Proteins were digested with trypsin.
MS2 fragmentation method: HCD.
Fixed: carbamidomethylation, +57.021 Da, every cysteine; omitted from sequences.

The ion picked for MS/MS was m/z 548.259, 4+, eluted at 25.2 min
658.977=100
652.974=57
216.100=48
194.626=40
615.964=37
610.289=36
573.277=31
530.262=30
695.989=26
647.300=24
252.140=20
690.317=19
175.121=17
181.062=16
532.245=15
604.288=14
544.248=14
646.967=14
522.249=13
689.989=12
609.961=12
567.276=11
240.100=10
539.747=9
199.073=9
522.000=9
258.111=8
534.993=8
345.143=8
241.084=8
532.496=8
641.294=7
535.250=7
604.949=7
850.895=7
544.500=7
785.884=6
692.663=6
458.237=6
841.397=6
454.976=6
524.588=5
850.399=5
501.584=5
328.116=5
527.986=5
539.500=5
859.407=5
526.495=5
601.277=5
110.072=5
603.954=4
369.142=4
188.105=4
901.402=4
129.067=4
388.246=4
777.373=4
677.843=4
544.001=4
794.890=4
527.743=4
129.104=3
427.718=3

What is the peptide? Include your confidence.
SQEQESEAQRYHVDDGRR (prob. 0.99)

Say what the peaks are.
658.977 (y16^3+), 216.100 (b2), 194.626 (y3^2+), 615.964 (y15^3+), 573.277 (y14^3+), 530.262 (y13^3+), 252.140 (y4^2+), 175.121 (y1), 240.100 (int(QE-18)), 199.073 (b2-17), 258.111 (int(QE)), 345.143 (b3), 850.895 (y14-17^2+), 785.884 (y13-18^2+), 458.237 (y11^3+), 850.399 (y14-18^2+), 328.116 (b3-17), 859.407 (y14^2+), 601.277 (y5-17), 110.072 (immonium H), 188.105 (a2), 388.246 (y3), 677.843 (y11-18^2+), 544.001 (precursor-17^4+), 794.890 (y13^2+), 427.718 (y7^2+)

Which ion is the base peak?
m/z 658.977 corresponds to y16^3+, i.e. the last 16 residues (EQESEAQRYHVDDGRR), charge 3+.

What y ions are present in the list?
y1, y3, y4, y7, y11, y13, y14, y15 and y16.

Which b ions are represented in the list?
b2 and b3.